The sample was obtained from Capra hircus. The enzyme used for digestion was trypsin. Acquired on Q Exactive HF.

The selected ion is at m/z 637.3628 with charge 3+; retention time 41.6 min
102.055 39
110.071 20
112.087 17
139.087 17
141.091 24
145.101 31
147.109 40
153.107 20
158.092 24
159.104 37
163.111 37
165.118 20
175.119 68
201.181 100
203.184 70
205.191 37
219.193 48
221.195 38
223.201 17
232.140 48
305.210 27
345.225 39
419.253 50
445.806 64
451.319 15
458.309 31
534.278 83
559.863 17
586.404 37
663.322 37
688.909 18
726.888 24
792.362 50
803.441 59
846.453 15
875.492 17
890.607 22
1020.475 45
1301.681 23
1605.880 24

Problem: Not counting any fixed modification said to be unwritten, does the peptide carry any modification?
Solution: The answer is yes: an iTRAQ 8-plex tag on the N-terminus, deamidation on N6 and an iTRAQ 8-plex tag on K7.

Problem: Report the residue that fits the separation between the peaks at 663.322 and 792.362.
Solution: The match is glutamate (E): gap 129.040, residue mass 129.043.

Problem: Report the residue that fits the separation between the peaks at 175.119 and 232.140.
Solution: Gap of 57.021 observed, consistent with residue mass 57.021 for glycine (G).

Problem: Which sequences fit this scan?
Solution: (itraq8)-NDEELN(deam)K(itraq8)LLGR
Reliability: 0.99

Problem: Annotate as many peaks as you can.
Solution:
y1: 175.119
y2: 232.140
y3: 345.225
y4: 458.309
y5: 890.607
y5^2: 445.806
y7^2: 559.863
y9^2: 688.909
b1: 419.253
b2: 534.278
b3: 663.322
b4: 792.362
b6: 1020.475
b7^2: 726.888
y1-NH3: 158.092
immonium E: 102.055
immonium R-NH3: 112.087
cleaved tag: 305.210

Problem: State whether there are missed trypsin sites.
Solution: 1 left uncut: after K7.

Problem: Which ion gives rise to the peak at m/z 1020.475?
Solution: The ion at m/z 1020.475 is b6, corresponding to the first 6 residues (NDEELN), charge 1+.

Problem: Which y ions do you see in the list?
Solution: y1, y2, y3, y4, y5, y7 and y9.

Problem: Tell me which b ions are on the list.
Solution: b1, b2, b3, b4, b6 and b7.